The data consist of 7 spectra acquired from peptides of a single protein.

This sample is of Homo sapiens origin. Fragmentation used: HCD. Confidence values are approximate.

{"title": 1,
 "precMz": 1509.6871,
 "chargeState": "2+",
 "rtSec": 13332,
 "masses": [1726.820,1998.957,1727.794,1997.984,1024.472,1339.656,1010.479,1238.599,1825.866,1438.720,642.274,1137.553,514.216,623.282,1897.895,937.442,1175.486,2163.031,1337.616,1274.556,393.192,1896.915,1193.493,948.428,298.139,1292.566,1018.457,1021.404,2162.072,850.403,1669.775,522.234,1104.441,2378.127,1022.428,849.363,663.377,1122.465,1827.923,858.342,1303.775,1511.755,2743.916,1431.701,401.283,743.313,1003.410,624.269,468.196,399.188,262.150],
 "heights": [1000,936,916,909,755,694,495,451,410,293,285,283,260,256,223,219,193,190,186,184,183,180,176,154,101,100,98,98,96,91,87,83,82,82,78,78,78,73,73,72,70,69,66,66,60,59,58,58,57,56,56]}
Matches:
* TAGDPAETDYTAVGC[+57.0215]AVTTISSNLTEMSR	0.99
Labelled peaks: y2 (262.150), y3 (393.192), y4 (522.234), y5 (623.282), y7 (850.403), y8 (937.442), y9 (1024.472), y10 (1137.553), y11 (1238.599), y12 (1339.656), y13 (1438.720), y15 (1669.775), y16 (1726.820), y17 (1825.866), y18 (1896.915), y19 (1997.984), y25^2 (1337.616), b7 (642.274), b8 (743.313), b9 (858.342), b10 (1021.404), b11 (1122.465), b12 (1193.493), b13 (1292.566), b7-H2O (624.269), b10-H2O (1003.410), b11-H2O (1104.441), b12-H2O (1175.486), b13-H2O (1274.556), internal-PAE (298.139), internal-PAET (399.188), internal-PAETD (514.216)

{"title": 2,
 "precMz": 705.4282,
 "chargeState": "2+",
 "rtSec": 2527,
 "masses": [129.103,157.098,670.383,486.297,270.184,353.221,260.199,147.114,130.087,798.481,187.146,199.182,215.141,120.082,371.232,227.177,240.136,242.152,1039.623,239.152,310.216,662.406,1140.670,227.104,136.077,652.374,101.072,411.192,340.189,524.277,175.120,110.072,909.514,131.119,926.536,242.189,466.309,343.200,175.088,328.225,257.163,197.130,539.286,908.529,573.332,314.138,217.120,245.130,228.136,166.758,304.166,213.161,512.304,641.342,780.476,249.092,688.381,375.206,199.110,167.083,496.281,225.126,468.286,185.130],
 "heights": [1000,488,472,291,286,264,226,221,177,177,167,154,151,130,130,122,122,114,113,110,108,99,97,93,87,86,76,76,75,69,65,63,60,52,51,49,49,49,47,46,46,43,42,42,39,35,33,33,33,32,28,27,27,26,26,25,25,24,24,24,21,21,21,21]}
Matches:
* [+43.0058]-LLTLQKPSPELK	0.99
Labelled peaks: y1 (147.114), y2 (260.199), y4 (486.297), y5 (573.332), y6 (670.383), y7 (798.481), y8 (926.536), y9 (1039.623), y10 (1140.670), b1 (157.098), b2 (270.184), b3 (371.232), y1-NH3 (130.087), y4-H2O (468.286), y6-H2O (652.374), y8-H2O (908.529), y8-NH3 (909.514), b3-H2O (353.221), b4-H2O (466.309), a1 (129.103), a2 (242.189), internal-LT-CO (187.146), internal-LT-H2O (197.130), internal-PE-CO (199.110), internal-LT (215.141), internal-PE (227.104), internal-LQ (242.152), internal-QK (257.163), internal-LTL-H2O (310.216), internal-SPE (314.138), internal-LTL (328.225), internal-PEL (340.189), internal-TLQ (343.200), internal-PSPE (411.192), internal-PSPEL (524.277), Q immonium (101.072)

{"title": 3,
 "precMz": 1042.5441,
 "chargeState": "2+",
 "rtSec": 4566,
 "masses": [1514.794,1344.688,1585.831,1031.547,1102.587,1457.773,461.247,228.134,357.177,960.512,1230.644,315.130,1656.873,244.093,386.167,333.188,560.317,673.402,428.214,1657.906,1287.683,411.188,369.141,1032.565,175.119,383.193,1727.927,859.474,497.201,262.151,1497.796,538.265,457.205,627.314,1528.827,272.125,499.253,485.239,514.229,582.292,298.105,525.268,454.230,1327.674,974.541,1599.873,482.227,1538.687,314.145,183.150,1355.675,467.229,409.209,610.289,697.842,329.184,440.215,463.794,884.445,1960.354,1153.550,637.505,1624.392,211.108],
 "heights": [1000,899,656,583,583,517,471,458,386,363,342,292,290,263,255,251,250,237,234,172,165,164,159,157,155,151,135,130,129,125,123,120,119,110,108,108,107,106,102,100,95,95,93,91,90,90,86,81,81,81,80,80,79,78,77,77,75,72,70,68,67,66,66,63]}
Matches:
* LNEAAAGLNQAATELVQASRG	0.99
Labelled peaks: y9 (960.512), y10 (1031.547), y11 (1102.587), y12 (1230.644), y13 (1344.688), y14 (1457.773), y15 (1514.794), y16 (1585.831), y17 (1656.873), b2 (228.134), b3 (357.177), b4 (428.214), b5 (499.253), b7 (627.314), b2-NH3 (211.108), b4-NH3 (411.188), b5-NH3 (482.227), b7-NH3 (610.289), a3 (329.184), internal-NE (244.093), internal-EAA (272.125), internal-NQA (314.145), internal-NEA (315.130), internal-NEAA (386.167)

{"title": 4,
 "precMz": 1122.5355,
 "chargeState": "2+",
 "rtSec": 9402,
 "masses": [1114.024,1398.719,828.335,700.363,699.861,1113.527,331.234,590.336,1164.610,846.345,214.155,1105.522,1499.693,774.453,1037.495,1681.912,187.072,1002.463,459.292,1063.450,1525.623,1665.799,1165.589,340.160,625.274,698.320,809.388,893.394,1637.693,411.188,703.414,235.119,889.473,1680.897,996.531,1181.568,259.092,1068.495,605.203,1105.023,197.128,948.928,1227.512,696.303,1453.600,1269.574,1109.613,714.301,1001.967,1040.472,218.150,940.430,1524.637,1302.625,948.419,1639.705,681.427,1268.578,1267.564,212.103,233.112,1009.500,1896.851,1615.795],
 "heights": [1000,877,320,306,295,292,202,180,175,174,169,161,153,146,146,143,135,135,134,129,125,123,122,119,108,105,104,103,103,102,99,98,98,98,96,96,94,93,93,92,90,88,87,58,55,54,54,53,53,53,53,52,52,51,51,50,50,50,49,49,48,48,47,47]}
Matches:
* QIGESDTDPHFQDALMQLAK	0.99
Labelled peaks: y2 (218.150), y3 (331.234), y4 (459.292), y5 (590.336), y6 (703.414), y7 (774.453), y8 (889.473), y10 (1164.610), y12 (1398.719), y12^2 (699.861), y18^2 (1001.967), b8 (846.345), b11 (1227.512), b16^2 (893.394), b4-NH3 (411.188), b7-NH3 (714.301), b8-H2O (828.335), b13-NH3 (1453.600), b14-NH3 (1524.637), b15-NH3 (1637.693), b17-H2O^2 (948.419), b19-H2O^2 (1040.472), a2 (214.155), p-H2O^2 (1113.527), p-NH3^2 (1114.024), internal-GE (187.072), internal-PH (235.119), internal-PHFQD (625.274), y12^2 iso1 (700.363), b17-H2O^2 iso1 (948.928)

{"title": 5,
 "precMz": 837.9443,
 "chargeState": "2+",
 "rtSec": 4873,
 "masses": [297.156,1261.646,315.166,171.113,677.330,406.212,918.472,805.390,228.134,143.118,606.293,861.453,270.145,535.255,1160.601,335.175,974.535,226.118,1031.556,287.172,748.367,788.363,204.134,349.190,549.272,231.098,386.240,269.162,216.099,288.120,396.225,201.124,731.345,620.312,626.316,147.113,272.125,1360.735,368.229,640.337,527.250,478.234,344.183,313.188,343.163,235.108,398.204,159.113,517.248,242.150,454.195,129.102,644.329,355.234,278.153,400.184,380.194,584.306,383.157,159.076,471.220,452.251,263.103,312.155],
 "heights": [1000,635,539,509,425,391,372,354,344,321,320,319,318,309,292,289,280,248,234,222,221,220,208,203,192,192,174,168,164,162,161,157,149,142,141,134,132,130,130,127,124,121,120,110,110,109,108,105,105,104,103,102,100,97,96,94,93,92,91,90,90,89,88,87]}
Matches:
* VAGSVTELIQAAEAMKG	0.99
Labelled peaks: y2 (204.134), y3 (335.175), y4 (406.212), y5 (535.255), y6 (606.293), y7 (677.330), y8 (805.390), y9 (918.472), y10 (1031.556), y11 (1160.601), y12 (1261.646), b2 (171.113), b3 (228.134), b4 (315.166), b7 (644.329), y5-H2O (517.248), y8-NH3 (788.363), b4-H2O (297.156), b5-H2O (396.225), b7-H2O (626.316), a2 (143.118), a4 (287.172), internal-VT (201.124), internal-AGS (216.099), internal-TE (231.098), internal-IQ (242.150), internal-AAE (272.125), internal-IQA (313.188), internal-AAEA (343.163), internal-TEL (344.183), internal-LIQ (355.234), internal-QAAE (400.184)

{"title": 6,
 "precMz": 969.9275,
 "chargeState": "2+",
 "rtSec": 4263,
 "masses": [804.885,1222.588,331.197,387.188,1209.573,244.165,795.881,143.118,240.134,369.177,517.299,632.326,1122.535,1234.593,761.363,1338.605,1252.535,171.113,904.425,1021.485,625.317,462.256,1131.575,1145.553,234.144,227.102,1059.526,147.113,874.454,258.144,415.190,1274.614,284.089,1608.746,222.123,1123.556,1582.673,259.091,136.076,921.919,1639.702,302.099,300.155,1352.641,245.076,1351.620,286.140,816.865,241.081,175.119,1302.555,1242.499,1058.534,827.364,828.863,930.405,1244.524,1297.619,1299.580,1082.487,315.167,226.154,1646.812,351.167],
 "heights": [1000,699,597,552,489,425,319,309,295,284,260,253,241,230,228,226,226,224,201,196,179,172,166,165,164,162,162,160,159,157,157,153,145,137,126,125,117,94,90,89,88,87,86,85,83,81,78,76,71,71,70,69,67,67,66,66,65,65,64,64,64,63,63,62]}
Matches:
* GLEGDEESTM[+15.9949]LEDSVSPK	0.99
Labelled peaks: y1 (147.113), y2 (244.165), y3 (331.197), y5 (517.299), y6 (632.326), y7 (761.363), y8 (874.454), y9 (1021.485), y10 (1122.535), y11 (1209.573), y12 (1338.605), y14 (1582.673), y15 (1639.702), b2 (171.113), b3 (300.155), y2-H2O (226.154), y10-CH4SO (1058.534), y12-CH4SO (1274.614), a2 (143.118), internal-EGD-H2O (284.089), internal-EGD (302.099)

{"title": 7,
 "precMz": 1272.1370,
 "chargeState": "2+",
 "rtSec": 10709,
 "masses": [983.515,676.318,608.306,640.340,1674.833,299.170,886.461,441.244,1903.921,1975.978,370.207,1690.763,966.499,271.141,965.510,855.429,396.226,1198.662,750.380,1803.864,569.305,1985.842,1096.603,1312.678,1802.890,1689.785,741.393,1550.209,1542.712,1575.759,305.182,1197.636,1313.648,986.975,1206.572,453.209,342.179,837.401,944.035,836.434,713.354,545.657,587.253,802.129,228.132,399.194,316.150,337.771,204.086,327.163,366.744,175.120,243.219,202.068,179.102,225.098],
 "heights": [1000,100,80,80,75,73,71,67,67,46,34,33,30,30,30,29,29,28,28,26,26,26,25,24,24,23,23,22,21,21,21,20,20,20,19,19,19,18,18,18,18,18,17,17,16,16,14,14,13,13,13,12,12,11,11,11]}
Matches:
* AVQAAQATLDDFDTLPPLGQDAASK	0.99
Labelled peaks: y3 (305.182), y7 (676.318), y9 (886.461), y10 (983.515), y11 (1096.603), y12 (1197.636), y13 (1312.678), y16 (1689.785), y17 (1802.890), y18 (1903.921), b3 (299.170), b4 (370.207), b5 (441.244), b6 (569.305), b7 (640.340), b8 (741.393), y10-H2O (965.510), y10-NH3 (966.499), internal-VQ (228.132), internal-QAA (271.141), internal-AAQA (342.179), internal-PLGQ (396.226), internal-PPLGQD (608.306)

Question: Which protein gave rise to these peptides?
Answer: Talin-1 (TLN1, Q9Y490).